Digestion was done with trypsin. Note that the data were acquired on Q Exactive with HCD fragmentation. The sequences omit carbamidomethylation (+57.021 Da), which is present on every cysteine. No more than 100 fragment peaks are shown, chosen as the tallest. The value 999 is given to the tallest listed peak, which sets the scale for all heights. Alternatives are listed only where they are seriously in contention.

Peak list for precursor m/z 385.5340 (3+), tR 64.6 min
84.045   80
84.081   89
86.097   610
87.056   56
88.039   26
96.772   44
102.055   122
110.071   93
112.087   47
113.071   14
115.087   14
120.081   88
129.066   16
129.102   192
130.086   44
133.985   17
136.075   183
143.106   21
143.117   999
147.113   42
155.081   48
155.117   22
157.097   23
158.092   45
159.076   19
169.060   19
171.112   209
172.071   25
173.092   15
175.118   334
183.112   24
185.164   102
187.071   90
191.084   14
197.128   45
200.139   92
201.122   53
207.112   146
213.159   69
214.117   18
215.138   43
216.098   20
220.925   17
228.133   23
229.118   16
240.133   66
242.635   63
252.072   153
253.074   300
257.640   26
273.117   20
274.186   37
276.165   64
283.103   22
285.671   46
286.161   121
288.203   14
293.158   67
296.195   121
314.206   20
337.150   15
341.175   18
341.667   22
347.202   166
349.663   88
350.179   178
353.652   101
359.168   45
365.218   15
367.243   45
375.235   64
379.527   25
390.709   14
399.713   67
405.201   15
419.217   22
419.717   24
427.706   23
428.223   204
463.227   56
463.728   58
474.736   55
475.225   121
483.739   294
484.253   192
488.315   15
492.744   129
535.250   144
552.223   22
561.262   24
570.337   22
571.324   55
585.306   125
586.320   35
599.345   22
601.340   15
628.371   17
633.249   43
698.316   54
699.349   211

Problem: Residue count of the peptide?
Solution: Peptide length = 11 residues.

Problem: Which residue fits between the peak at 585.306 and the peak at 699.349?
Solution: Between the peaks lies a gap of 114.043, matching asparagine (N), for which the residue mass is 114.043.

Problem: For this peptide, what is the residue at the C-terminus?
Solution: That is arginine (R).

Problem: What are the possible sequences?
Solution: GLEGVNTHATR
Certainty: 99%

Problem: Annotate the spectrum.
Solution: 84.045 E-H2O immonium, 86.097 L/I immonium, 87.056 N immonium, 102.055 E immonium, 110.071 H immonium, 112.087 R-NH3 immonium, 129.102 internal GV-CO, 143.117 a2+, 155.081 internal AT-H2O, 157.097 internal GV, 158.092 y1-NH3+, 159.076 internal EG-CO, 169.060 internal EG-H2O, 171.112 b2+, 173.092 internal AT, 175.118 y1+, 187.071 internal EG, 214.117 internal VN, 216.098 internal NT, 242.635 y4++, 276.165 y2+, 293.158 y5++, 341.175 y6-H2O++, 341.667 y6-NH3++, 347.202 y3+, 350.179 y6++, 379.527 p-H2O+++, 390.709 y7-H2O++, 399.713 y7++, 419.217 y8-H2O++, 428.223 y8++, 483.739 y9-H2O++, 492.744 y9++, 585.306 y5+, 699.349 y6+

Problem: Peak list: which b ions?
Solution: b2.